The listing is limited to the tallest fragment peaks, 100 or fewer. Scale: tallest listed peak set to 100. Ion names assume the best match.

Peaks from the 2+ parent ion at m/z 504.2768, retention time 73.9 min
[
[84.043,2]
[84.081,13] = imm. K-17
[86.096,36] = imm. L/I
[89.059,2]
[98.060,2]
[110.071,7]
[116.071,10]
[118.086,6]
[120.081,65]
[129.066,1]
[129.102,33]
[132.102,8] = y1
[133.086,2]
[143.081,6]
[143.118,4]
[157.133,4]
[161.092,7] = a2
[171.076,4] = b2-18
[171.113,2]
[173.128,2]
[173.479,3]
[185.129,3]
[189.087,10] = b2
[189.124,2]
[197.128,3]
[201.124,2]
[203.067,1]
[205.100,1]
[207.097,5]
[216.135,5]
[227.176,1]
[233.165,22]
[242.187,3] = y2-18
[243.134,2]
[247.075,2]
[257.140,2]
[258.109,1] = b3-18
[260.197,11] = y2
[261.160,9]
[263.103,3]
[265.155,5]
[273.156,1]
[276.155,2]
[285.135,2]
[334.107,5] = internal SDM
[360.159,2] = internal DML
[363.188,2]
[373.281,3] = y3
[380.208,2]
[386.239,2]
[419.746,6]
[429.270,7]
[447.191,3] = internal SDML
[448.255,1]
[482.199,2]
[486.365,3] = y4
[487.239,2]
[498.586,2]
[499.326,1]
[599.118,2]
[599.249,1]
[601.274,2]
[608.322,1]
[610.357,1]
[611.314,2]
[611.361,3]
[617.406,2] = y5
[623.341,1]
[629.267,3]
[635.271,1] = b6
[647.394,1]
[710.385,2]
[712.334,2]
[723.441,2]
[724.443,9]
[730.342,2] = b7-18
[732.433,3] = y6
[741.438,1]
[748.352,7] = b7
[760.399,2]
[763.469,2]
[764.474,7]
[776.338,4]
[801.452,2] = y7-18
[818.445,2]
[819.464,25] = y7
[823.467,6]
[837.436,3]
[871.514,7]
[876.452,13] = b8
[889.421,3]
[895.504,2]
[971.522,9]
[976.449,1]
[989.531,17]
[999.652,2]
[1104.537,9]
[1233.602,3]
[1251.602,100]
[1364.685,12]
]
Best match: STSDMLLKL [0.99]
Mods: none
Chemical formula: C43H78N10O15S
Mass error: +2.1 ppm
Intensity explained: 25%
Cleavages seen: 7 of 8
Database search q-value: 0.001
From protein: Pre-mRNA-splicing factor RBM22 (RBM22, Q9NW64)
Residues: 142-150
Species: Homo sapiens
Observed mass: 1006.539 Da

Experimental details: The analysed material came from Homo sapiens. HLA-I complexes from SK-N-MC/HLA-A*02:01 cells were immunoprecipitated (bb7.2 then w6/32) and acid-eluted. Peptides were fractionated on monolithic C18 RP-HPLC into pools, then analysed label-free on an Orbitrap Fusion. The sample: run type: fraction series; strain: SK-N-MC expressing HLA-A*02:01; material: cells; health: Ewing sarcoma; treatment: untreated; extract: HLA class I peptides (bb7.2 immunoprecipitation); fraction: 7. Data were acquired on peptides that had not been treated with a protease. The spectra were recorded on Orbitrap Fusion.